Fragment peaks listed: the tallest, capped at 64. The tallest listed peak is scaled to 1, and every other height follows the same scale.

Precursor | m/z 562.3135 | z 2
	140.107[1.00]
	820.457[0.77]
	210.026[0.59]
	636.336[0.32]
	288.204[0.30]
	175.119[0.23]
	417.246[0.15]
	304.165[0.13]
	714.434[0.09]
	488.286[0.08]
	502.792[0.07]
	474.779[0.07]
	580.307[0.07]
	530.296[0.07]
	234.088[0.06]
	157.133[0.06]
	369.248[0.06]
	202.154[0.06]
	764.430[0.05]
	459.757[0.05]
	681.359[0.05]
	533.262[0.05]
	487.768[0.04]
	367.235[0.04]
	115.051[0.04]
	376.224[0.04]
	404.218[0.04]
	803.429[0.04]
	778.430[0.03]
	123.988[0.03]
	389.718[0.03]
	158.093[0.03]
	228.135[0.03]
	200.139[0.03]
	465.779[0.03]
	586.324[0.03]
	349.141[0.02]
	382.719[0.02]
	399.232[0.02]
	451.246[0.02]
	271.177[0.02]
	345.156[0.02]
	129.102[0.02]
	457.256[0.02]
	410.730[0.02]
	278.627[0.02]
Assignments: none
Peptide call: none found

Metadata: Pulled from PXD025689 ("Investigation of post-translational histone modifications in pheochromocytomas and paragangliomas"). The sample comes from Homo sapiens. Global histone post-translational modifications were profiled in formalin-fixed paraffin-embedded pheochromocytoma and paraganglioma tumours of known genetic aetiology, to complement DNA methylation data. The design compares Cluster 1A (succinate dehydrogenase-deficient, SDHx) tumours with tumours of other classes, plus one normal adrenal medulla control. FFPE sections laser-microdissected; histones enriched, spiked with heavy super-SILAC histone standard, SDS-PAGE, propionylation, in-gel trypsin digestion, phenyl isocyanate derivatisation; nano-RP C18 50-min gradient on Q Exactive HF, DDA top10 HCD. Experimental condition: extract: histone enrichment, propionylation and phenyl isocyanate derivatisation. Enzyme: trypsin. The spectra were recorded on Q Exactive HF.